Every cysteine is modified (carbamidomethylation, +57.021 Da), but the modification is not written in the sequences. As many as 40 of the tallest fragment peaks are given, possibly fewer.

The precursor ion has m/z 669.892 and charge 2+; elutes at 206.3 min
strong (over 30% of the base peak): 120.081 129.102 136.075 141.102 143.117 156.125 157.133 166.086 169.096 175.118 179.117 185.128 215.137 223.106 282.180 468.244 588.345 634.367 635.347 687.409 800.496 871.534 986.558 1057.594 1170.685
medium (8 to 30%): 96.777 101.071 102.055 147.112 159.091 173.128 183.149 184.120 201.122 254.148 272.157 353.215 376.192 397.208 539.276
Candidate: APLADAIVVLSGGR
ID confidence: 99%
PTMs: none
Intensity explained: 60%
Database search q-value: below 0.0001
Order not fixed by the main ion series: V9-L10, S11-G13
Assigned peaks: 141.102 a2, 157.133 internal-LA-CO, 169.096 b2, 173.128 internal-LS-CO, 175.118 y1, 185.128 internal-LA, 201.122 internal-LS, 282.180 b3, 353.215 b4, 376.192 y4, 397.208 internal-PLAD, 468.244 b5, 539.276 b6, 588.345 y6, 634.367 y13²⁺, 687.409 y7, 800.496 y8, 871.534 y9, 986.558 y10, 1057.594 y11, 1170.685 y12

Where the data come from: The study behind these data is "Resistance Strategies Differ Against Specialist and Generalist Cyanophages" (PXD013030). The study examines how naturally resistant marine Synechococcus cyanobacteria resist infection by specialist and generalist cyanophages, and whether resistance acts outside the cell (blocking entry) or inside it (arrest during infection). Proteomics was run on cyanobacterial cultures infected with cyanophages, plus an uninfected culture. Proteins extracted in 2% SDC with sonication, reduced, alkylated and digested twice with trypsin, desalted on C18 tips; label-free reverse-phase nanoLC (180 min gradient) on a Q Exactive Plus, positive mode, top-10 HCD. Conditions of this sample: organism: Synechococcus; treatment: cyanophage infection. The protease here was trypsin. Method used for fragmentation: HCD.